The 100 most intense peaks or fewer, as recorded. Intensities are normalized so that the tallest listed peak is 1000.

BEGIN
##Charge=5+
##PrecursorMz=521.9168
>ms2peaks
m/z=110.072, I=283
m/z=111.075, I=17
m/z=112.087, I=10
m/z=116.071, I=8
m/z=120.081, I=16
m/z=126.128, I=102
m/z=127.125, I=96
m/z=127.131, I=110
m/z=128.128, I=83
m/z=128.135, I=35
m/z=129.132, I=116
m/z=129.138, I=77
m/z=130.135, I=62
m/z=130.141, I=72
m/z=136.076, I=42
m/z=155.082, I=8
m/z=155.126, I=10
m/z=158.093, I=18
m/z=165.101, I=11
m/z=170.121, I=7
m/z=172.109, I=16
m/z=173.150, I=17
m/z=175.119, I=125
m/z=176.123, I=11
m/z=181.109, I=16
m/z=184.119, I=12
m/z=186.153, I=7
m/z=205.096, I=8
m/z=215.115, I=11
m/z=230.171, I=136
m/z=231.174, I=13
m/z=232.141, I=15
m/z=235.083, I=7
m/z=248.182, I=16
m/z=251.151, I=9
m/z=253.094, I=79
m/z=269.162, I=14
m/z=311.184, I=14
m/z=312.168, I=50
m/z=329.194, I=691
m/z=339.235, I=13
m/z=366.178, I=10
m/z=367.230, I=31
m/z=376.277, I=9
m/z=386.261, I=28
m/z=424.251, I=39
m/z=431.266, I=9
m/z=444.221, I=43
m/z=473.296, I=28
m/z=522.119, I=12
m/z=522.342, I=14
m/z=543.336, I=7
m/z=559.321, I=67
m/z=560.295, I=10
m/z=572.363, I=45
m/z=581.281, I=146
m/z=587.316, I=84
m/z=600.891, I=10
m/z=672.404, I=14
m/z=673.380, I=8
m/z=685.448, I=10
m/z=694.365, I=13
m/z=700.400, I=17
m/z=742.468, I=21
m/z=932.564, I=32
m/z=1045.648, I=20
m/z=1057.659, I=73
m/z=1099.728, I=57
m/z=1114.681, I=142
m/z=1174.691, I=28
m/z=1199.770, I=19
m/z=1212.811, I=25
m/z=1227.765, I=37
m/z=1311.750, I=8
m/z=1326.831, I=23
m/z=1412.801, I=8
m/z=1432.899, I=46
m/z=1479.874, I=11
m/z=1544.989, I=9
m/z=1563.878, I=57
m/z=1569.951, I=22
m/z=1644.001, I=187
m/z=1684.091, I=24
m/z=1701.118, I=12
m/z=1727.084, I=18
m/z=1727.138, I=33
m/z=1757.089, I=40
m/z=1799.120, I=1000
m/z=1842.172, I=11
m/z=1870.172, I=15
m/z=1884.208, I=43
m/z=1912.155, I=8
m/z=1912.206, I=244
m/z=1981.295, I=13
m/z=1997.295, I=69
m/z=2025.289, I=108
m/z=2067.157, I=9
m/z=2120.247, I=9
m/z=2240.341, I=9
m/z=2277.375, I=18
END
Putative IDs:
1. (tmt)-HGYIK(tmt)GIVK(tmt)DIIHDPGR 0.99
Mods: a TMT 6/10/11-plex tag on the N-terminus, a TMT 6/10/11-plex tag on K5 and a TMT 6/10/11-plex tag on K9; Elemental formula: C111[13C]12H200N29[15N]3O29; Monoisotopic mass: 2604.5473 Da; Taxon: Homo sapiens
Peak assignments: b10 (1799.120), y3 (329.194), Imm-H (110.072), b11 (1912.206), y5 (581.281), b6 (1114.681), tag ion (230.171), y1 (175.119), reporter (129.132), reporter (127.131), b12 (2025.289), reporter (126.128), reporter (127.125), b3 (587.316), reporter (128.128), internal HD (253.094), reporter (129.138), b5 (1057.659), reporter (130.141), a12 (1997.295), a3 (559.321), reporter (130.135), y3-NH3 (312.168), internal VK(tmt)D (572.363), a11 (1884.208), y4 (444.221), Imm-Y (136.076), b2 (424.251), b7 (1227.765), reporter (128.135), b1 (367.230), internal K(tmt)D (473.296), b9 (1684.091), b8 (1326.831), a7 (1199.770), y1-NH3 (158.093), b14 (2277.375), Imm-H isotope (111.075), b4 (700.400), y2 (232.141), a4 (672.404), y3-H2O (311.184), a1 (339.235), tag ion isotope (231.174), y6 (694.365), b1++ (184.119), y1 isotope (176.123), y2-NH3 (215.115), y3++ (165.101), Imm-R-NH3 (112.087), internal IVK(tmt)D (685.448), internal IHD (366.178), internal IH (251.151), internal PG (155.082)

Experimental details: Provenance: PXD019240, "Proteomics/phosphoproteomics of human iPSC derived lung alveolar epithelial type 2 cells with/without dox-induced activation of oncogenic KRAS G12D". The sample was sourced from Homo sapiens. Sample conditions: strain: iPSC line with NKX2-1 GFP and SFTPC tdTomato reporters; material: iPSC-derived alveolar epithelial type 2 cells; genotype: doxycycline-inducible KRAS G12D in AAVS1; extract: whole proteome; tmt mix: doxycycline vs vehicle. Enzyme used for proteolysis: trypsin. Instrument used: Q Exactive HF-X. These are deconvoluted peaks, so an ion of higher charge, the precursor included, can appear at its 1+ m/z.